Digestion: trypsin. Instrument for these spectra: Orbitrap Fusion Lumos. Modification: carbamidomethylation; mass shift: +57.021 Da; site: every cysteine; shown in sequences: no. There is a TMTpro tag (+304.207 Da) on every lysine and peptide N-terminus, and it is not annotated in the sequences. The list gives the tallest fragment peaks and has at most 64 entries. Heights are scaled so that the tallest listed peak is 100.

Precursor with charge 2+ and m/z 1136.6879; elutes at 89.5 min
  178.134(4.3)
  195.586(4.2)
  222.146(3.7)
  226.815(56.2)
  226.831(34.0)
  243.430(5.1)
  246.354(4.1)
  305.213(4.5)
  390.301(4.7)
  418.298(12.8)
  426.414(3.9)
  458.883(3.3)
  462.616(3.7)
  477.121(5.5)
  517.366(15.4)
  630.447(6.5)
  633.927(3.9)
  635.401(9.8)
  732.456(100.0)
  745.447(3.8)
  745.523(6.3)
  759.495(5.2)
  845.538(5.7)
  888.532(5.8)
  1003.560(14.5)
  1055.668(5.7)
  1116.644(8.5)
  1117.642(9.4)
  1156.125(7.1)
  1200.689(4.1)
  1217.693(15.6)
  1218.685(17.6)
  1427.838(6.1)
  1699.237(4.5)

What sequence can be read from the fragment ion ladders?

The 2+ precursor at m/z 1136.6879 corresponds to a neutral mass of 2271.361 Da.

We read the y series from the C-terminus, starting from water plus a proton (19.018):
y? 635.401: +616.383 = unidentified residues
y? 732.456: +97.055 = P
y? 845.538: +113.082 = L/I
y? 1055.668: +210.130 = perhaps L/I + P (order unknown)
MH+ exceeds the last y ion by 1216.70, corresponding to unidentified residues

b ladder, read from the N-terminal end, beginning with a proton (1.007):
b1 418.298: +417.291 = L/I with the terminal +304.21
b2 517.366: +99.068 = V
b3 630.447: +113.081 = L/I
b4 759.495: +129.048 = E
b5 888.532: +129.037 = E
b6 1003.560: +115.028 = D
b7 1116.644: +113.084 = L/I
b8 1217.693: +101.049 = T
b10 1427.838: +210.145 = perhaps L/I + P (order unknown)

These steps get as far as LVLEEDLT<gap 210.145>LP<gap 616.383>, leaving the gaps open. Read L as L or I.

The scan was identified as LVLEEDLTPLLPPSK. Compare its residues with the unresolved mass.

PL accounts for the 210.145 gap (calc. 210.137).
PSK(+304.21) accounts for the 616.383 gap (calc. 616.387).
Whole peptide: calculated 2271.359 Da, measured 2271.361.

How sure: high
Peaks accounted for:
ion	m/z
whole tag	305.21
a1	390.30
b1	418.30
b2	517.37
b3	630.45
y3	635.40
y4	732.46
b4	759.50
y5	845.54
b5	888.53
b6	1003.56
y7	1055.67
b7	1116.64
b7 isotope	1117.64
b8	1217.69
b10	1427.84